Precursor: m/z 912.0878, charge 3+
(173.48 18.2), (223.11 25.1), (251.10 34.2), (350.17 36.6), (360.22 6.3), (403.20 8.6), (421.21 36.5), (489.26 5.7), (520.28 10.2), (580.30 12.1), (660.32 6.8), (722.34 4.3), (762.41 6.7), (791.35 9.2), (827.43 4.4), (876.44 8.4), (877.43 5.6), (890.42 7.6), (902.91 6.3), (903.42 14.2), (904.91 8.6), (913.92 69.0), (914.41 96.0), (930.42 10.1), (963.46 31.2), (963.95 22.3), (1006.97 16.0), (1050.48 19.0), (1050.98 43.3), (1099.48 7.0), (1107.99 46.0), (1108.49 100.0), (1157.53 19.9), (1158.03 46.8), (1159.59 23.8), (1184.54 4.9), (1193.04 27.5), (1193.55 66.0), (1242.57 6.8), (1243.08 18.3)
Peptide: SYVAVDSSVPEGTTC(+57.02)PVSNSSVENVK, carrying a sodium ion in place of a proton (+21.982 Da) at an undetermined site
Certainty: 0.90
Runners-up: none
From protein: Reticulon-like protein (rtn1, B6JZ25)
Observed mass: 2733.242 Da
Fragment ions: y3 (360.22) | y4 (489.26) | y7 (762.41) | y8 (876.44) | y9 (963.46) | y11 (1159.59) | y11++ (580.30) | y12++ (660.32) | y17++ (913.92) | y19++ (1006.97) | y20++ (1050.48) | y21++ (1107.99) | y22++ (1157.53) | y23++ (1193.04) | y24++ (1242.57) | b2 (251.10) | b3 (350.17) | b4 (421.21) | b5 (520.28) | b7 (722.34) | y17-H2O++ (904.91) | y21-NH3++ (1099.48) | y23-NH3++ (1184.54) | b4-H2O (403.20) | b8-H2O (791.35) | b9-H2O (890.42) | a2 (223.11) | y17++ isotope (914.41) | y20++ isotope (1050.98) | y21++ isotope (1108.49) | y22++ isotope (1158.03) | y23++ isotope (1193.55) | y24++ isotope (1243.08)

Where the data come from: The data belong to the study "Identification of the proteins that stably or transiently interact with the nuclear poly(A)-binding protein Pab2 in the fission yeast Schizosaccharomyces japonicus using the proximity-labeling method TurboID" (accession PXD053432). Derived from Schizosaccharomyces japonicus. Protease for the digest: trypsin. Precursors were fragmented using HCD; instrument: Orbitrap Fusion.